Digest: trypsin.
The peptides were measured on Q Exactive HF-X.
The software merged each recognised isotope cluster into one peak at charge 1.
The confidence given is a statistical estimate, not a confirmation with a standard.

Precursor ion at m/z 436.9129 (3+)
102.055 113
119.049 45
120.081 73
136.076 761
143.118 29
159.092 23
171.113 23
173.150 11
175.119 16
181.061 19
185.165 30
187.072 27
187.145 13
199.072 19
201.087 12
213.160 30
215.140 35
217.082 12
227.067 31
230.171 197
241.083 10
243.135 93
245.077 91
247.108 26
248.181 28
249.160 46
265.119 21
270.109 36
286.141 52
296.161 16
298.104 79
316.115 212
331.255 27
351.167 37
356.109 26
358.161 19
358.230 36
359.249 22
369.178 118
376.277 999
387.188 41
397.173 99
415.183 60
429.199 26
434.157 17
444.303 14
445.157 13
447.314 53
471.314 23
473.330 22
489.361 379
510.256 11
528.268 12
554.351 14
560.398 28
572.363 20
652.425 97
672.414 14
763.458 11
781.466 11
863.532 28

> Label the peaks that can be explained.
y1 +K[TMT6plex] = 376.28; y2 +L = 489.36; y3 +Y = 652.43; y4 +E = 781.47; b2 +ED = 245.08; b3 +A = 316.12; b4 +V = 415.18; b5 +L = 528.27; y1-NH3 = 359.25; y4-H2O = 763.46; b2-H2O = 227.07; b3-H2O = 298.10; b4-H2O = 397.17; b5-H2O = 510.26; a1 = 102.06; a2 = 217.08; a4 = 387.19; AV-CO internal = 143.12; AV internal = 171.11; VL-CO internal = 185.17; DA internal = 187.07; VL internal = 213.16; LE-CO internal = 215.14; LE internal = 243.14; DAV internal = 286.14; Imm-Y = 136.08; intact tag = 230.17

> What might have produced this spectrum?
EDAVLEYLK[TMT6plex] (0.99)

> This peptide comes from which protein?
Moesin (MSN, P26038), residues 185 to 193.